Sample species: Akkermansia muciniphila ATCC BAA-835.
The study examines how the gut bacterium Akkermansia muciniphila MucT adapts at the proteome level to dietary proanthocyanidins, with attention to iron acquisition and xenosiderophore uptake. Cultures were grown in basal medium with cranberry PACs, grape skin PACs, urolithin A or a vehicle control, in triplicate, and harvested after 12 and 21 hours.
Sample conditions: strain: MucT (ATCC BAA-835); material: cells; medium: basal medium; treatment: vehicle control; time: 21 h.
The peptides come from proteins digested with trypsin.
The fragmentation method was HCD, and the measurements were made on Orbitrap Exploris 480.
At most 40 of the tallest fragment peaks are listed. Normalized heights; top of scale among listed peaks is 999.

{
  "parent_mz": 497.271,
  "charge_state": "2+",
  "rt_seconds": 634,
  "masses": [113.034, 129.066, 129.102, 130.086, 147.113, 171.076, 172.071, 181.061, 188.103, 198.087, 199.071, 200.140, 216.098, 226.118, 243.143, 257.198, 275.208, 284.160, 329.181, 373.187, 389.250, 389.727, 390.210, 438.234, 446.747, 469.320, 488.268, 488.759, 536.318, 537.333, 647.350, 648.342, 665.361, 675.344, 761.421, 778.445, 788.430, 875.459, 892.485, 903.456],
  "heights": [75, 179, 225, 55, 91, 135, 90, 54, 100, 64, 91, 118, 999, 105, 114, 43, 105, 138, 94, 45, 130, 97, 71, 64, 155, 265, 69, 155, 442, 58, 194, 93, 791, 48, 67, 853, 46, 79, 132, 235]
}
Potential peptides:
1. TNIEFNKK [confident, 99%]
PTMs: none
Chemical formula: C44H72N12O14
Calculated monoisotopic mass: 992.5291 Da
Intensity explained: 75%
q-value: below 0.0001
From protein: Capsular exopolysaccharide family (Amuc_1413, B2UKW3)
Protein's organism: Akkermansia muciniphila
Order not shown by the fragments: none
Explained peaks: 216.098 [b2], 778.445 [y6], 665.361 [y5], 536.318 [y4], 129.102 [y1-H2O], 647.350 [y5-H2O], 446.747 [y7^2], 488.759 [precursor-NH3^2], 892.485 [y7], 389.250 [y3], 243.143 [int NK], 275.208 [y2], 188.103 [a2], 389.727 [y6^2], 329.181 [b3], 147.113 [y1], 199.071 [b2-NH3], 875.459 [y7-NH3], 488.268 [precursor-H2O^2], 761.421 [y6-NH3], 198.087 [b2-H2O], 438.234 [y7-NH3^2], 130.086 [y1-NH3], 257.198 [y2-H2O]